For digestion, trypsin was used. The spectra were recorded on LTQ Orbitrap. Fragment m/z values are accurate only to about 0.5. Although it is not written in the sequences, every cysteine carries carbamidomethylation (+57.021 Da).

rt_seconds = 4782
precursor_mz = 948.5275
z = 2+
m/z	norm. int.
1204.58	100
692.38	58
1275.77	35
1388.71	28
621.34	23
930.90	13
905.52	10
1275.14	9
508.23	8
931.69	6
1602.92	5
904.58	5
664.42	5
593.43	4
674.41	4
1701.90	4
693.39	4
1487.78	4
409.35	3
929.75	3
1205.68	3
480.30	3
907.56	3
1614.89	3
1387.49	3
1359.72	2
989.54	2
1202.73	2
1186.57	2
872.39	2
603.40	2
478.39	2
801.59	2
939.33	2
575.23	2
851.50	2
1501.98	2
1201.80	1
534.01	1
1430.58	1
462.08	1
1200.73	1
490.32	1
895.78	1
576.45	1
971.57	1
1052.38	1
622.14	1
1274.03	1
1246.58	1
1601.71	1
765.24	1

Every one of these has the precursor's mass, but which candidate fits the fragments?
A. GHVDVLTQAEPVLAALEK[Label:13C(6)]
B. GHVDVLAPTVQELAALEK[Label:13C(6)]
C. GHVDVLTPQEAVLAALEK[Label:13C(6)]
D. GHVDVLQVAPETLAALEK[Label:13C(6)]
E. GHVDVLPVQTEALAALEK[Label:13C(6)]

GHVDVLAPTVQELAALEK[Label:13C(6)], choice B. Matched b and y ions per candidate: 16 for A, 20 for B, 16 for C, 16 for D and 16 for E.

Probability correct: 0.99
Annotated peaks:
1204.58,y11
692.38,b7
1275.77,y12
1388.71,y13
621.34,b6
508.23,b5
1602.92,y15
664.42,a7
593.43,a6
674.41,b7-H2O
1701.90,y16
693.39,b7 isotope
1487.78,y14
409.35,b4
1205.68,y11 isotope
480.30,a5
907.56,y8
1614.89,b16
1359.72,b13
1186.57,y11-H2O
971.57,b10-H2O
622.14,b6 isotope